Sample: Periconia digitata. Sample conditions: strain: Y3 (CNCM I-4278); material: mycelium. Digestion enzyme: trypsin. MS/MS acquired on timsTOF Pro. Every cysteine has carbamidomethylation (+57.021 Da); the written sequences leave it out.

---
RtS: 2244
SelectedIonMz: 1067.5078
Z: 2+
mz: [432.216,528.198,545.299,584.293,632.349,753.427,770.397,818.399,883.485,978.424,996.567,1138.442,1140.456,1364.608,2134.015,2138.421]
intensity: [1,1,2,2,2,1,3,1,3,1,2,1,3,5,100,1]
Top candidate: AAVDGGLSVILCCGESLEQR
How sure: 90%
Modifications: only the fixed ones
Calculated monoisotopic mass: 2133.0194 Da
Bond coverage: 8 of 19
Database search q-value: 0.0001
Species: Periconia digitata
Precursor neutral mass: 2133.001 Da
Residues the ladder does not order: A1-L7, S8-V9, G14-S16, E18-R20
Peak identities: y3+ = 432.22 | y4+ = 545.30 | b7+ = 584.29 | b9+ = 770.40 | y7+ = 818.40 | b10+ = 883.49 | y8+ = 978.42 | b11+ = 996.57 | y9+ = 1138.44 | y11+ = 1364.61 | prec+ = 2134.02